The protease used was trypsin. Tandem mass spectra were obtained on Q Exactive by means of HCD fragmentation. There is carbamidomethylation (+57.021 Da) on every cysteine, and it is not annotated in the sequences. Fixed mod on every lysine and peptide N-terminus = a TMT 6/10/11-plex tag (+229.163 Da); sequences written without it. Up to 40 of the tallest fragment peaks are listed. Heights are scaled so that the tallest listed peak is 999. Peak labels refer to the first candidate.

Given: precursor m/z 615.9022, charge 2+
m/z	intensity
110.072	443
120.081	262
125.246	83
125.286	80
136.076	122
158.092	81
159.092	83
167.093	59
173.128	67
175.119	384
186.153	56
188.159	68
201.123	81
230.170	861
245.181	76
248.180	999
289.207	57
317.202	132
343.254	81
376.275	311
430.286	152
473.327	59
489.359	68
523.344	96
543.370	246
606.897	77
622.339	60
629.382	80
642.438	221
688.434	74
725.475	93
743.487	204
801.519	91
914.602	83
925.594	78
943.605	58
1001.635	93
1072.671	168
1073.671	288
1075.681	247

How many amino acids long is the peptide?
A total of 9 residues.

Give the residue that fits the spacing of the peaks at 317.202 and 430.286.
Gap of 113.084 observed, consistent with residue mass 113.084 for leucine or isoleucine (L/I).

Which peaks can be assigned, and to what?
175.119 is y1 | 688.434 is y6 | 801.519 is y7 | 914.602 is y8 | 317.202 is b1 | 430.286 is b2 | 543.370 is b3 | 642.438 is b4 | 743.487 is b5 | 943.605 is b7 | 158.092 is y1-NH3 | 725.475 is b5-H2O | 925.594 is b7-H2O | 289.207 is a1 | 606.897 is precursor-H2O²⁺ | 230.170 is cleaved tag

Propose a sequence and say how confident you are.
1. SLLVTLSLR | very high

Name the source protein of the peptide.
type I protein arginine methyltransferase (PRMT3, A0A8C4YXZ6), residues 510 to 518.